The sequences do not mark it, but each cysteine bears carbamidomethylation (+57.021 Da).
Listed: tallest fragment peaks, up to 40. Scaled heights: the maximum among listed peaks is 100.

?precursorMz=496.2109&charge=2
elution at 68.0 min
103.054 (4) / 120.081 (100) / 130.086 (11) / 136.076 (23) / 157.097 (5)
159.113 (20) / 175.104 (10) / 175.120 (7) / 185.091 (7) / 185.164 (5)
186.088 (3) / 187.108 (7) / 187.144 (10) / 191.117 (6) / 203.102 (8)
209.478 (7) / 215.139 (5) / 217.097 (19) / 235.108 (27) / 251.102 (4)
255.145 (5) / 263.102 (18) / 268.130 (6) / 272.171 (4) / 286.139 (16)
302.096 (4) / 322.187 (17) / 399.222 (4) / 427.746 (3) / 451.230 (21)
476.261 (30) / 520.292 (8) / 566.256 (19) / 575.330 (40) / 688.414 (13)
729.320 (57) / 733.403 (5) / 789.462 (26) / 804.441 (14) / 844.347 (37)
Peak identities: 175.120 y1 +R, 322.187 y2 +F, 451.230 y3 +E, 566.256 y4 +D, 729.320 y5 +Y, 844.347 y6 +D, 263.102 b2 +FD, 235.108 a2, 120.081 immonium F, 136.076 immonium Y
Suggested sequence: FDYDEFR
Confidence in the match: 99%
Modifications: none
Chemical formula: C46H58N10O15
Theoretical neutral mass: 990.4083 Da
Precursor error: -1.1 ppm
Bond coverage: 6 of 6
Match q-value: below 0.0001
Source protein: DhaL domain-containing protein (BSQ49_07610, A0A3S6QSD2)
Residues: 264-270
Species: Liquorilactobacillus hordei
Observed mass: 990.407 Da
Looks chimeric with: TTTIVGFPR/2 at m/z 496.28, with 203.102 b2, 272.171 y2, 476.261 y4, 575.330 y5, 688.414 y6, 789.462 y7

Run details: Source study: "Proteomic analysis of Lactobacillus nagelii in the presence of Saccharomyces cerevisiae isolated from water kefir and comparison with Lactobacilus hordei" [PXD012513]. Recorded for this sample: organism: Liquorilactobacillus hordei; strain: TMW 1.1822; material: whole culture cells; treatment: none (single culture); time: 10 hour; medium: water kefir medium. Digestion enzyme: trypsin. Instrument and fragmentation method: Q Exactive HF, HCD.